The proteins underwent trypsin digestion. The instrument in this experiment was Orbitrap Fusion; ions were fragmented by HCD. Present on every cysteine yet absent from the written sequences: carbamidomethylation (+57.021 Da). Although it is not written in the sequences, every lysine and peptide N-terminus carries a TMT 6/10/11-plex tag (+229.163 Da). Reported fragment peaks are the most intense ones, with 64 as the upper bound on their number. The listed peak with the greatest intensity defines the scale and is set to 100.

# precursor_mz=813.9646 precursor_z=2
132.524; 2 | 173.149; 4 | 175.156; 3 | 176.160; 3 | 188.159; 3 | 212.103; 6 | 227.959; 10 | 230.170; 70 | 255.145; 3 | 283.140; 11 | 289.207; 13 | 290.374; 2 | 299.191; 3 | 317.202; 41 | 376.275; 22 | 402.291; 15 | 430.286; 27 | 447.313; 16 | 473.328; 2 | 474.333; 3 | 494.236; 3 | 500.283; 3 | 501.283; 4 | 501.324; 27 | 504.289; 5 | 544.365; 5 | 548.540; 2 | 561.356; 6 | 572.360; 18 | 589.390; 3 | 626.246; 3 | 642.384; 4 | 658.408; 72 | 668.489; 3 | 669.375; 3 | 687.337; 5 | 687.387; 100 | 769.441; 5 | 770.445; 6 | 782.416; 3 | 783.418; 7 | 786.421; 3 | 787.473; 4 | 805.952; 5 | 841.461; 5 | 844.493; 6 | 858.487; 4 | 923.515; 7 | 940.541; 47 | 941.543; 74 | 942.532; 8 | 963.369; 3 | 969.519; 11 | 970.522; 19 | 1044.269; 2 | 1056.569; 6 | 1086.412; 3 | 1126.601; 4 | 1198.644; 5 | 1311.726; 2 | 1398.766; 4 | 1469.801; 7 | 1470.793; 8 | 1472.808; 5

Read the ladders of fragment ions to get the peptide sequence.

Precursor: m/z 813.9646; charge: 2+; neutral mass: 1625.915 Da.

Starting from water plus a proton (19.018), the y series reads from the C-terminus:
y1 376.275: +357.257 = K(+229.16)
y2 447.313: +71.038 = A
y3 561.356: +114.043 = N
y4 658.408: +97.052 = P
y? 940.541: +282.133 = an unassigned stretch
y? 1126.601: +186.060 = a gap (could be W, or A + D, or E + G, in either order)
Mass difference, last y ion to MH+: 500.32 = an unassigned stretch

b ladder, read from the N-terminal end, beginning with a proton (1.007):
b1 317.202: +316.195 = S with the terminal +229.16
b2 430.286: +113.084 = L/I
b3 501.324: +71.038 = A
b4 572.360: +71.036 = A
b5 687.387: +115.027 = D
b7 841.461: +154.074 = a gap (could be G + P, in either order)
b8 969.519: +128.058 = Q

Reading, N- to C-terminus: SLAAD[gap 154.074]QPNAK (unresolved stretches are given as masses). Leu and Ile weigh the same, so both are written L.

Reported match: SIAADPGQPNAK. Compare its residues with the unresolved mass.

PG weighs 154.074, for the gap of 154.074.
The peptide's calculated mass is 1625.914 Da.

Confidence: 0.99
Annotation: 687.387 is b5, 658.408 is y4, 230.170 is cleaved tag, 940.541 is y7, 317.202 is b1, 430.286 is b2, 501.324 is b3, 376.275 is y1, 572.360 is b4, 447.313 is y2, 402.291 is a2, 289.207 is a1, 283.140 is int PGQ, 969.519 is b8, 923.515 is y7-NH3, 561.356 is y3, 212.103 is int PN, 544.365 is a4, 769.441 is y5-NH3, 841.461 is b7, 1126.601 is y9, 669.375 is b5-H2O, 494.236 is int PGQPN, 473.328 is a3